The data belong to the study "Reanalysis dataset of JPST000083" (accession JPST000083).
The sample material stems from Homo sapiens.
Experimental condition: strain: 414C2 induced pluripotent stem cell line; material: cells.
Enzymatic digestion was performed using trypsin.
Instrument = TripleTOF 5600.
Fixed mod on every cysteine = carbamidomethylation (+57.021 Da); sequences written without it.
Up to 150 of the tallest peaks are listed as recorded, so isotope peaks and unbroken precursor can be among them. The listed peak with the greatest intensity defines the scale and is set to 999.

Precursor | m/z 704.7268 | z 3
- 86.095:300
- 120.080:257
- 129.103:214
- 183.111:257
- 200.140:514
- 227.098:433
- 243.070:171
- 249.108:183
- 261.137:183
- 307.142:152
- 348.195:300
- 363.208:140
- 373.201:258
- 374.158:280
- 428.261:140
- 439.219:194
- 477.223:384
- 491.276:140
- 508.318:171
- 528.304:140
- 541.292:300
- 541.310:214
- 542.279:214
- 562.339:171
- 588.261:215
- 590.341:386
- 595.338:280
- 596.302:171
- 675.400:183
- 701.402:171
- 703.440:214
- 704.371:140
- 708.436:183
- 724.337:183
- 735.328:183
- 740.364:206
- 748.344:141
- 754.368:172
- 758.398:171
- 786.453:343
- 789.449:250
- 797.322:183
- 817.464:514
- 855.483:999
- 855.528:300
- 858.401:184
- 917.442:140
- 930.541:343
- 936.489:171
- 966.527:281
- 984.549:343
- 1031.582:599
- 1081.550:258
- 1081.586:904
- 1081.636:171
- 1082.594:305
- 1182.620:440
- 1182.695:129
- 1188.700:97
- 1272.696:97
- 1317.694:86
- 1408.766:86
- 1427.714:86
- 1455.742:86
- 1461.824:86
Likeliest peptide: NLPLHELITPEFISTFIK
Chance of being right: 0.90
Lower-ranked matches: none
Elemental formula: C101H158N22O27
Protein match: Ribonuclease P protein subunit p40 (RPP40, O75818)
Position in protein: 71-88
Order taken from the database: N1-L7, T15-K18
Interpreted peaks:
ion	m/z
imm L/I	86.095
imm F	120.080
y1-H2O	129.103
a2	200.140
y7^2	428.261
y4-NH3	491.276
y4	508.318
y9^2	541.292
y5	595.338
y6	708.436
b7	817.464
y7	855.483
b8	930.541
y8-H2O	966.527
y8	984.549
b9	1031.582
y9	1081.586
y9 iso1	1082.594
y10	1182.620